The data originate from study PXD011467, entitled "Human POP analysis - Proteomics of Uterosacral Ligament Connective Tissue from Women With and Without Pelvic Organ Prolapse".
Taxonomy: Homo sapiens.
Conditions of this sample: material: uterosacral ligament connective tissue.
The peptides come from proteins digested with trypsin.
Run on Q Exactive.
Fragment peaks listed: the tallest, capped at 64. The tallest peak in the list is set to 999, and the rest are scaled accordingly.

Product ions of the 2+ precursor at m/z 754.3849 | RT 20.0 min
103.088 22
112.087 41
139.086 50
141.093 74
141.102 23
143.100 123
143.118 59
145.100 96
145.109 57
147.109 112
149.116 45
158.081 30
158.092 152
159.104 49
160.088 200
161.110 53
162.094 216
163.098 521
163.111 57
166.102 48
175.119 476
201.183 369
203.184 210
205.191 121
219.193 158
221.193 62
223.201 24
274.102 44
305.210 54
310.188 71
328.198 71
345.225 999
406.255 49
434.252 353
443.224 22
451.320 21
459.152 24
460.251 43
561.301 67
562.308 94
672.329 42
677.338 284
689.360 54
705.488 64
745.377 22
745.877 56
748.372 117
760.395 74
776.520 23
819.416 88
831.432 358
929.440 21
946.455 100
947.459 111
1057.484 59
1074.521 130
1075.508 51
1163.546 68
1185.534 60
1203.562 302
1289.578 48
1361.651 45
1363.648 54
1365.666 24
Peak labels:
- y1 +R, 175.119
- y3 +GL, 345.225
- y4 +D, 460.251
- y5 +T, 561.301
- y6 +Q, 689.360
- y7 +A, 760.395
- y8 +A, 831.432
- y9 +D, 946.455
- y10 +Q, 1074.521
- b1 +[+304.2054]-E, 434.252
- b2 +Q, 562.308
- b3 +D, 677.338
- b4 +A, 748.372
- b5 +A, 819.416
- b6 +Q, 947.459
- b8 +TD, 1163.546
- y1-NH3, 158.092
- y3-NH3, 328.198
- y4-NH3, 443.224
- y6-NH3, 672.329
- y9-NH3, 929.440
- y10-NH3, 1057.484
- b9-NH3, 1203.562
- a1, 406.255
- precursor-H2O^2, 745.377
- precursor-NH3^2, 745.877
- int(TDG), 274.102
- Imm-R-NH3, 112.087
- whole tag, 305.210
Sequence: [+304.2054]-EQDAAQTDGLR
Estimated probability: 99%
Molecular formula: C54[13C]7H102N19[15N]O24
Monoisotopic mass: 1506.7581 Da
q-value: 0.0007
Protein: Synaptopodin-2 (SYNPO2, Q9UMS6)
Measured neutral mass: 1506.755 Da
Order taken from the database: G9-L10